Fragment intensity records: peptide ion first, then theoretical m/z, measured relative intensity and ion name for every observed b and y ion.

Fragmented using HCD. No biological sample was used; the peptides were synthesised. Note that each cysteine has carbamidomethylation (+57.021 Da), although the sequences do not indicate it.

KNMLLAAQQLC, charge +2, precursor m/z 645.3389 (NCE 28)
179.0485 100 y1
243.1452 4 b2
292.1326 54 y2
336.1991 2 b6(2+)
371.7177 10 b7(2+)
374.1856 5 b3
420.1911 12 y3
435.7469 8 b8(2+)
487.2697 14 b4
499.7762 11 b9(2+)
548.2497 6 y4
556.3182 5 b10(2+)
600.3538 29 b5
619.2868 5 y5
671.3909 23 b6
690.3239 6 y6
742.4280 16 b7
803.4080 3 y7
870.4866 13 b8
998.5452 25 b9
1111.6293 12 b10

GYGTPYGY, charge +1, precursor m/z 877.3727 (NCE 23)
221.0921 1 b2
379.1612 4 b4
402.1660 2 y3
476.2140 3 b5
499.2187 100 y4
600.2664 4 y5
639.2773 11 b6
657.2878 5 y6
696.2988 5 b7

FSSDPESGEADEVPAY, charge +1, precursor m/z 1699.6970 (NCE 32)
235.1077 24 b2
350.1711 100 y3
437.1667 73 b4
534.2195 17 b5
663.2620 63 b6
750.2941 44 b7
807.3156 36 b8
936.3582 70 b9
1007.3953 60 b10
1122.4222 33 b11
1251.4647 65 b12
1350.5332 51 b13

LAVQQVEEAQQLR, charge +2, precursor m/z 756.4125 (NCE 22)
175.1190 36 y1
185.1284 33 b2
284.1969 28 b3
288.2030 29 y2
412.2554 40 b4
416.2616 39 y3
486.7591 1 y8(2+)
540.3140 45 b5
544.3202 44 y4
550.7884 6 y9(2+)
614.8177 74 y10(2+)
639.3824 52 b6
664.3519 68 y11(2+)
699.8704 9 y12(2+)
744.3999 45 y6
768.4250 15 b7
873.4424 100 y7
897.4677 11 b8
968.5048 12 b9
972.5109 60 y8
1096.5634 8 b10
1100.5695 51 y9
1224.6219 7 b11
1228.6281 21 y10
1327.6964 4 y11
1337.7059 8 b12

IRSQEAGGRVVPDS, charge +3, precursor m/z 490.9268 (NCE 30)
106.0499 17 y1
221.0768 1 y2
270.1924 2 b2
307.6665 4 b5(2+)
318.1296 21 y3
343.1850 2 b6(2+)
478.2570 10 b9(2+)
485.2831 6 b4
527.7913 21 b10(2+)
577.3254 100 b11(2+)
614.3256 10 b5
679.3445 1 y13(2+)
683.3653 79 b13(2+)
685.3628 1 b6
786.4105 8 y8
857.4476 3 y9

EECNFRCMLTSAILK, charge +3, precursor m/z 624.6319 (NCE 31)
147.1128 38 y1
187.1441 2 y3(2+)
259.0925 13 b2
260.1969 48 y2
316.7025 3 y6(2+)
373.2809 12 y3
444.3181 11 y4
531.3501 32 y5
596.8307 47 y10(2+)
632.3978 100 y6
670.3649 40 y11(2+)
727.3864 48 y12(2+)
745.4818 46 y7
807.4017 64 y13(2+)
871.9230 9 y14(2+)
876.5223 10 y8
996.3662 4 b7
1036.5530 9 y9
1127.4067 2 b8

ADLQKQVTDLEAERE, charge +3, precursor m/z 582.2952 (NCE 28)
148.0604 3 y1
187.0713 16 b2
252.6243 2 y4(2+)
300.1554 11 b3
304.1616 11 y2
317.1456 2 y5(2+)
342.6874 8 b6(2+)
373.6876 12 y6(2+)
392.2216 6 b7(2+)
428.2140 10 b4
431.2010 2 y7(2+)
433.2041 23 y3
442.7455 16 b8(2+)
481.7249 4 y8(2+)
500.2589 29 b9(2+)
504.2412 100 y4
556.3090 6 b5
556.8010 6 b10(2+)
621.3223 3 b11(2+)
633.2839 96 y5
659.3359 17 y11(2+)
684.3675 21 b6
723.3652 9 y12(2+)
746.3679 27 y6
779.9072 12 y13(2+)
783.4359 16 b7
799.4127 2 b14(2+)
837.4207 6 y14(2+)
861.3948 35 y7
884.4836 5 b8
962.4425 17 y8
999.5106 24 b9
1061.5110 3 y9
1112.5946 3 b10
1189.5696 2 y10

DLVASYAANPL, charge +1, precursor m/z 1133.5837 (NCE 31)
229.1183 53 b2
229.1547 100 y2
328.1867 68 b3
343.1976 22 y3
399.2238 66 b4
486.2558 36 b5
649.3192 21 b6
720.3563 54 b7
791.3934 30 b8